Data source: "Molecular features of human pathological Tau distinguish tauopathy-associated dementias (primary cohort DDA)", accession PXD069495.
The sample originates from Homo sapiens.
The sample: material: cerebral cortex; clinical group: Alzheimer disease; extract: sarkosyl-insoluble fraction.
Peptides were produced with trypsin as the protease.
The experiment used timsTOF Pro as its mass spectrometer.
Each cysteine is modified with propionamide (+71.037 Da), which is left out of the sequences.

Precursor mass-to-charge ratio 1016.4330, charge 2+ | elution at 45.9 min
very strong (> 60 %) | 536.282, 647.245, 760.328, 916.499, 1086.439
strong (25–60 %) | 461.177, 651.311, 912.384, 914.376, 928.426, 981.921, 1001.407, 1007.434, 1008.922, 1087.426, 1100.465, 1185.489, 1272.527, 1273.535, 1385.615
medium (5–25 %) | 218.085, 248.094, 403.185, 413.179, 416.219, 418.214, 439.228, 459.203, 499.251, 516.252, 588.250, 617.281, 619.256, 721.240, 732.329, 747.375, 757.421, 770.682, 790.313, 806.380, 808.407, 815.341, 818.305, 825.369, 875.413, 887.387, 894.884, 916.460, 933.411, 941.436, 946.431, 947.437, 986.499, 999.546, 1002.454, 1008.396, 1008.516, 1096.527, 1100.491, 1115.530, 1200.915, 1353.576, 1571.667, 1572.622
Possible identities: {"ACSQGELSVCSCDPYTR": 0.99}
Calculated monoisotopic mass: 2030.8496 Da; Error: +0.9 ppm; Explained intensity: 44%; Backbone bonds with an ion: 10 of 16; Protein match: Protein Wnt-2b (WNT2B, Q93097); Location: 157-173; Measured neutral mass: 2030.851 Da; Order not fixed by the main ion series: A1-Q4, G5-E6, Y15-R17
Explained peaks:
y(3)+ 439.228
b(4)+ 461.177
y(4)+ 536.282
b(6)+ 647.245
y(5)+ 651.311
a(7)+ 732.329
b(7)+ 760.328
y(6)+ 825.369
y(7)+ 912.384
b(9)-H2O+ 928.426
b(9)+ 946.431
b(9)+ isotope 947.437
p-H2O++ 1007.434
y(8)+ 1086.439
y(9)+ 1185.489
y(10)+ 1272.527
y(11)+ 1385.615
y(13)+ 1571.667